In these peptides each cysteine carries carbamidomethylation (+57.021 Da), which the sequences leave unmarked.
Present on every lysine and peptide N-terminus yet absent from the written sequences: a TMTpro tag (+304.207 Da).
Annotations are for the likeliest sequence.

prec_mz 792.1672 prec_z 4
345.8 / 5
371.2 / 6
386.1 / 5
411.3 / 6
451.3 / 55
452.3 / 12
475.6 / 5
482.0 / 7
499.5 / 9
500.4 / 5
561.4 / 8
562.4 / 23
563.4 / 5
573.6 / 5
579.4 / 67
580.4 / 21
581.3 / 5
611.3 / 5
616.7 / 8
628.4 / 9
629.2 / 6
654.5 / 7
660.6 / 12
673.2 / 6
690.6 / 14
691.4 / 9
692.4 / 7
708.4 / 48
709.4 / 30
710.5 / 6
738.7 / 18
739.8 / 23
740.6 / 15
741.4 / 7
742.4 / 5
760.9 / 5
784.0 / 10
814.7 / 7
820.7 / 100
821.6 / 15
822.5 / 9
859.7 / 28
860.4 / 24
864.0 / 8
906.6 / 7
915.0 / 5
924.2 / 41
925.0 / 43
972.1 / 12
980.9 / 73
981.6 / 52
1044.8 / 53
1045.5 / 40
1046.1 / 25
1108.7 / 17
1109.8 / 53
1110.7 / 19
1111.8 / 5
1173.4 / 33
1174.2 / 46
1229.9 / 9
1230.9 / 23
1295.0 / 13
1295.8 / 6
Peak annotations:
411.3: y4^2
451.3: y1
452.3: y1 iso1
561.4: y2-18
562.4: y2-17
563.4: y2-17 iso1
579.4: y2
580.4: y2 iso1
616.7: y12^3
660.6: y8^2 or b9^2
708.4: y3
738.7: b10^2
859.7: b12^2
860.4: b5
924.2: y12^2 or b13^2
980.9: b14^2
1044.8: b15^2
1045.5: y14^2
1173.4: b17^2
1229.9: b18^2
Candidates:
1. LQQEGSENERIEELQEQLEQK (firm, 99%)
Error: -1.6 ppm | Matched intensity: 46% | Bond coverage: 11 of 20 | Order not fixed by the main ion series: L1-G5, S6-E7, N8-E9, I11-E12, E13-L14, E16-Q17

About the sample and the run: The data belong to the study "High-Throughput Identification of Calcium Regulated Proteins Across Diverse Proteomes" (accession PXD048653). The sample was sourced from Homo sapiens. Protease: trypsin. Tandem mass spectra were obtained on Orbitrap Eclipse by means of CID fragmentation. Fragment masses are of low resolution, good to about 0.5 m/z.